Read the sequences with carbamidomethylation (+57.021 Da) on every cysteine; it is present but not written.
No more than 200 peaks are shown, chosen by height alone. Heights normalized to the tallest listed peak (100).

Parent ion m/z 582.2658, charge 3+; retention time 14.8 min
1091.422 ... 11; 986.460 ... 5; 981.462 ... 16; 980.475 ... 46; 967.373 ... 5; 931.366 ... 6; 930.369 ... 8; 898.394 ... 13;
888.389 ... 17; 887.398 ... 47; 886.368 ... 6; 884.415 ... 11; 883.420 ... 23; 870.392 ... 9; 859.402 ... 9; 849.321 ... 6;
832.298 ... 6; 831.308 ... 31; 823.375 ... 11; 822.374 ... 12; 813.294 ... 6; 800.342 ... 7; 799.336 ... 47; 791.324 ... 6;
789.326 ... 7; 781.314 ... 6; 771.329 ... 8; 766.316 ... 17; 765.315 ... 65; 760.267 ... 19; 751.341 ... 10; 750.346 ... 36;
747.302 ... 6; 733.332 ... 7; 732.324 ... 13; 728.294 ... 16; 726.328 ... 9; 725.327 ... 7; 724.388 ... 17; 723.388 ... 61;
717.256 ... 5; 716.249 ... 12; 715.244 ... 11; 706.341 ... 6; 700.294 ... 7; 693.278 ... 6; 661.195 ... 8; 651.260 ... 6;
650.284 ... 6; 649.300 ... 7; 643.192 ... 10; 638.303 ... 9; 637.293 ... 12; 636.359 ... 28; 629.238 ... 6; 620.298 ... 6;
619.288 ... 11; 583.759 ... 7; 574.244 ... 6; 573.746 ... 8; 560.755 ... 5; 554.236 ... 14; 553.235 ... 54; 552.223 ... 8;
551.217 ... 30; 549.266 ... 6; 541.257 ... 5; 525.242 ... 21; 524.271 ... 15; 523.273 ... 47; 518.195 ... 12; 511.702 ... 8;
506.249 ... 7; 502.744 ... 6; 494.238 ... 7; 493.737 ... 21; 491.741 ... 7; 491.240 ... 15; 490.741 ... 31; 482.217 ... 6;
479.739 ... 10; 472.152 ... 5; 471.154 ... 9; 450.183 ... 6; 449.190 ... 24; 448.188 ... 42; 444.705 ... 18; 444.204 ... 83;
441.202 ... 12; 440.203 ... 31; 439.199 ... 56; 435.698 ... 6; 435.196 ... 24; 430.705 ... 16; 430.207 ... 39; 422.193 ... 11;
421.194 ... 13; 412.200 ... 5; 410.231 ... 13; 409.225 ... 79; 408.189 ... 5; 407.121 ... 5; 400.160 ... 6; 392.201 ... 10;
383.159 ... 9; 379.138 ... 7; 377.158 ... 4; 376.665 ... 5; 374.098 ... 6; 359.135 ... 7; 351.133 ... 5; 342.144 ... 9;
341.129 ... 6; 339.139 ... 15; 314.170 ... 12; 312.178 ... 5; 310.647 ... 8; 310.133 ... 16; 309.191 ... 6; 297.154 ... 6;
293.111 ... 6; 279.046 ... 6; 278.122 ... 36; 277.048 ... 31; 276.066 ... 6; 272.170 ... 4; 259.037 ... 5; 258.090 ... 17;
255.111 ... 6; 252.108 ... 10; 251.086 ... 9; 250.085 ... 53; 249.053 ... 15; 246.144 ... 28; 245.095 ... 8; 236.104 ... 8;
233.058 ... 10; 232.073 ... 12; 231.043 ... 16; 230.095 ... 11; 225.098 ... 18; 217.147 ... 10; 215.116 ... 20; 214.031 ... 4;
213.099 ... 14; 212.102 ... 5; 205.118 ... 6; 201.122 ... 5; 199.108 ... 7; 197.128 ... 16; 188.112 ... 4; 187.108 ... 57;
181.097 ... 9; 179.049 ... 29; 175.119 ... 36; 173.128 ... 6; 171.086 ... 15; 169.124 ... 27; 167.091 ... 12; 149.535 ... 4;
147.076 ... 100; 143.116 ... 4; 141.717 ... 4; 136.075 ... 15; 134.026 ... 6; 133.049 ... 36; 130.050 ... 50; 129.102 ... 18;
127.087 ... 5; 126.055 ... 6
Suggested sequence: DVSHNPDPCSLNPHR
Probability: 0.99
Other candidates: none
Formula: C71H109N25O25S; Backbone bonds with an ion: 11 of 14; Protein: Mucin-2 (Muc2, Q80Z19); Organism: Mus musculus; Precursor neutral mass: 1743.776 Da; Termini: one end was not made by the enzyme; Residues the ladder does not order: D1-H4
Annotated peaks:
  175.119 y1
  312.178 y2
  409.225 y3
  205.118 y3^2
  523.273 y4
  636.359 y5
  723.388 y6
  883.420 y7
  980.475 y8
  490.741 y8^2
  439.199 b4
  553.235 b5
  650.284 b6
  765.315 b7
  383.159 b7^2
  511.702 b9^2
  392.201 y3-NH3
  506.249 y4-NH3
  747.302 b7-H2O
  1091.422 b10-H2O
  187.108 a2
  525.242 a5
  339.139 int(SHN)
  188.112 a2 iso1
  410.231 y3 iso1
  440.203 b4 iso1
  441.202 b4 iso2
  491.240 y8^2 iso1
  491.741 y8^2 iso2
  554.236 b5 iso1
  724.388 y6 iso1
  766.316 b7 iso1

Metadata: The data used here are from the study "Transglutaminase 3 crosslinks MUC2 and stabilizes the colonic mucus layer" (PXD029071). The sample was obtained from Mus musculus. Conditions of this sample: strain: C57BL/6N; material: colonic mucus, MUC2 gel band; genotype: wild type. The proteins underwent trypsin digestion. The measurements were made on Q Exactive HF.